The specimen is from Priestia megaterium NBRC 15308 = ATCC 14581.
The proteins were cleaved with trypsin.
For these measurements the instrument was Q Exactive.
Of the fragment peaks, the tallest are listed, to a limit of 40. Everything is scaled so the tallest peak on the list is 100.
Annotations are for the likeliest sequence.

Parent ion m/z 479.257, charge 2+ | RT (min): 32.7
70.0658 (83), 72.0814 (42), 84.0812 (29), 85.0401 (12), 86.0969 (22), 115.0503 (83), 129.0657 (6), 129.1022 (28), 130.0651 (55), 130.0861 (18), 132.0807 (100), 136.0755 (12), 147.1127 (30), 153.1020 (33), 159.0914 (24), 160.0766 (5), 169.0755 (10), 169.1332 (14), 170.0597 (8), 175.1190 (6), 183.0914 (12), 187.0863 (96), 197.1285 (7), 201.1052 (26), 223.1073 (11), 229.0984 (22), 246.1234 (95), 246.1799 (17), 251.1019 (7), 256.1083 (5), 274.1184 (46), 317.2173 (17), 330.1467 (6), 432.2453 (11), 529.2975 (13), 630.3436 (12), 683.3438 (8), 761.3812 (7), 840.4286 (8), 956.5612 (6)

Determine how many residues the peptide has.
It contains 9 residues.

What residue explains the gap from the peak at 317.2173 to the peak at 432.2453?
A residue mass of 115.0269, that of aspartate (D), matches the observed gap of 115.0280.

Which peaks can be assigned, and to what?
70.0658 → imm(P)
72.0814 → imm(V)
84.0812 → imm(K-NH3)
86.0969 → imm(L/I)
129.1022 → y1-H2O
130.0861 → y1-NH3
147.1127 → y1
169.1332 → a2
197.1285 → b2
317.2173 → y3
330.1467 → PMT internal
432.2453 → y4
529.2975 → y5
630.3436 → y6
761.3812 → y7
840.4286 → y8-H2O

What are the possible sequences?
VPMTPDGLK
Reliability: 0.99
Other candidates: none close

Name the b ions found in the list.
b2.

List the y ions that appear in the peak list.
y1, y3, y4, y5, y6 and y7.